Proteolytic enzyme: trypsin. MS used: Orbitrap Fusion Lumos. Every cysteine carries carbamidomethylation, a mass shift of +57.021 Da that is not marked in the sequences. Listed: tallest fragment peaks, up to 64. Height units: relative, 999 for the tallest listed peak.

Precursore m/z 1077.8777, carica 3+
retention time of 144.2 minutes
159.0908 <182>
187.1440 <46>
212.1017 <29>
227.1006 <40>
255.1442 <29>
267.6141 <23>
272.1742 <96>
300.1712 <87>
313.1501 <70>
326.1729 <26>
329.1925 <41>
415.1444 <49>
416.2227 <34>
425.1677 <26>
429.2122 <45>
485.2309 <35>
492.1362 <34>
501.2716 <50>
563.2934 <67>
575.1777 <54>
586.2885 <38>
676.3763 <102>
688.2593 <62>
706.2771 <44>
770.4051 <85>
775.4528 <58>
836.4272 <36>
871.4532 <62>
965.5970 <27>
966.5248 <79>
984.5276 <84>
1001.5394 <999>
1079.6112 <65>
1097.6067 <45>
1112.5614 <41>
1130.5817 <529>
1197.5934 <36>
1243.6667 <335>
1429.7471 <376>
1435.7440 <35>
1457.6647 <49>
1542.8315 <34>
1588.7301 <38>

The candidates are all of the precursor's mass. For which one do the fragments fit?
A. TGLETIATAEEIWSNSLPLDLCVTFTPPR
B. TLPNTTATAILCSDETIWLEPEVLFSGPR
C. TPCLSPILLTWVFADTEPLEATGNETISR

Chosen: B (TLPNTTATAILCSDETIWLEPEVLFSGPR). Ion matches (b and y): 1 for A, 16 for B and 0 for C.

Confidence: 98%
Explained peaks: 1001.5394 y9, 1130.5817 y10, 1429.7471 y12, 1243.6667 y11, 159.0908 immonium W, 676.3763 y6, 272.1742 y2, 300.1712 internal IW, 984.5276 b10, 966.5248 b10-H2O, 313.1501 internal PNT, 563.2934 y5, 1079.6112 b11-H2O, 871.4532 b9, 775.4528 y7, 501.2716 y9++, 187.1440 a2, 429.2122 internal WLE, 1097.6067 b11, 1112.5614 y10-H2O, 329.1925 y3, 227.1006 internal EP, 1588.7301 b15, 485.2309 internal PNTTA, 492.1362 internal CSDE, 416.2227 y4, 1542.8315 y13, 212.1017 internal PN, 255.1442 y2-NH3, 326.1729 internal PEV